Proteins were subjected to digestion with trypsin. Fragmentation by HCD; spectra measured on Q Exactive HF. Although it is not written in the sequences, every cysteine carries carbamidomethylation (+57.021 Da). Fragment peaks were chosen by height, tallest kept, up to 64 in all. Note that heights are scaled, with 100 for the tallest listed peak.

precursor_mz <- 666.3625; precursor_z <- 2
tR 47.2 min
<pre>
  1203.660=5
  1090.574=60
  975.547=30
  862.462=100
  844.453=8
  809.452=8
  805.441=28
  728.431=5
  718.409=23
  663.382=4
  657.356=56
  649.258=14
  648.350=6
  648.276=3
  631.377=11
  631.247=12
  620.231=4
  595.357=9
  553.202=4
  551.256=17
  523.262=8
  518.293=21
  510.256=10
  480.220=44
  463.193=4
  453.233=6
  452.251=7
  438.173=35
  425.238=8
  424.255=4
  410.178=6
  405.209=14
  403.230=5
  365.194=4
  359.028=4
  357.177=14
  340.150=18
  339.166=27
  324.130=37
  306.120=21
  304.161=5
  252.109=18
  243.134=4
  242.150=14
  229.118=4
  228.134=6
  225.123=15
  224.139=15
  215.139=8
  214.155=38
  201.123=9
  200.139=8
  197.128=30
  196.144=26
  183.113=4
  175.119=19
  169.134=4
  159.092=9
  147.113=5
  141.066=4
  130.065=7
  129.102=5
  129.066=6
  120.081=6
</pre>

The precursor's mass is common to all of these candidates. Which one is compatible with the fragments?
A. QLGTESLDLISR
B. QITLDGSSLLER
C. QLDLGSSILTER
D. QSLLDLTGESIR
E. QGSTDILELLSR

The answer is C.

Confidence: 99%
Fragment annotation: 175.119 (y1), 304.161 (y2), 405.209 (y3), 518.293 (y4), 631.377 (y5), 718.409 (y6), 805.441 (y7), 862.462 (y8), 975.547 (y9), 1090.574 (y10), 1203.660 (y11), 242.150 (b2), 357.177 (b3), 844.453 (y8-H2O), 224.139 (b2-H2O), 225.123 (b2-NH3), 339.166 (b3-H2O), 340.150 (b3-NH3), 452.251 (b4-H2O), 453.233 (b4-NH3), 510.256 (b5-NH3), 214.155 (a2), 657.356 (precursor-H2O 2+), 183.113 (int. SI-H2O), 197.128 (int. LT-H2O), 201.123 (int. SI), 215.139 (int. LT), 229.118 (int. LD)